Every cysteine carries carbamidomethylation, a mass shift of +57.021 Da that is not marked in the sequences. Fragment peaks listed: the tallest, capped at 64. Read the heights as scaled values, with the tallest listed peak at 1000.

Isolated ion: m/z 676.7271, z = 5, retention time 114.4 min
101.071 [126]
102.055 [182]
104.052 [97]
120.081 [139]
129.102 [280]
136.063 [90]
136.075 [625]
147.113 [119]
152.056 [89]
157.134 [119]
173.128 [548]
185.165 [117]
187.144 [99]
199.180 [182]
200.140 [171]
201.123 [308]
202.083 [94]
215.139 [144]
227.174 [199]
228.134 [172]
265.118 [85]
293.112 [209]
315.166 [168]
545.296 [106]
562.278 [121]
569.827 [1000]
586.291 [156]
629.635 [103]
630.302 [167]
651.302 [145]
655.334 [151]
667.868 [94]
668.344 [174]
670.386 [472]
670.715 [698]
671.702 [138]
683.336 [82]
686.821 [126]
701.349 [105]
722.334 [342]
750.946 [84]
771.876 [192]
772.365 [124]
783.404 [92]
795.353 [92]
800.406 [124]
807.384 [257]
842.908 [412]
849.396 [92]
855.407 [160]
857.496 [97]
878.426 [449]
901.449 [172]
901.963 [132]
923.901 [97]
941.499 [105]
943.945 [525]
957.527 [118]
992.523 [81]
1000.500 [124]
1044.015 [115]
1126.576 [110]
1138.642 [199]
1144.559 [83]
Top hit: TVNLSEGVYESNSIMAAAVAAHECGHAVQHAR
Reliability: very likely
Alternatives: n/a
Share of listed intensity explained: 49%
Cleavages seen: 15 of 31
Order not shown by the fragments: T1-V2, L4-G7, Y9-E10, S11-N12, H22-R32
Annotation:
- 651.302: y11(2+)
- 686.821: y12(2+)
- 722.334: y13(2+)
- 771.876: y14(2+)
- 807.384: y15(2+)
- 842.908: y16(2+)
- 562.278: y16(3+)
- 878.426: y17(2+)
- 943.945: y18(2+)
- 629.635: y18(3+)
- 1000.500: y19(2+)
- 1044.015: y20(2+)
- 1144.559: y22(2+)
- 201.123: b2
- 315.166: b3
- 701.349: b7
- 800.406: b8
- 683.336: b7-H2O
- 783.404: b8-NH3
- 173.128: a2
- 200.140: internal NL-CO
- 202.083: internal SN
- 228.134: internal NL
- 265.118: internal YE-CO
- 293.112: internal YE
- 101.071: imm. Q
- 102.055: imm. E
- 104.052: imm. M
- 136.075: imm. Y

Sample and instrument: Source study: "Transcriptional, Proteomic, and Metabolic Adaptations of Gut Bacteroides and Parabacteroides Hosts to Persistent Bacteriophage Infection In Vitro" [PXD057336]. Digestion was done with trypsin. Tandem mass spectra were obtained on Orbitrap Exploris 480 by means of HCD fragmentation.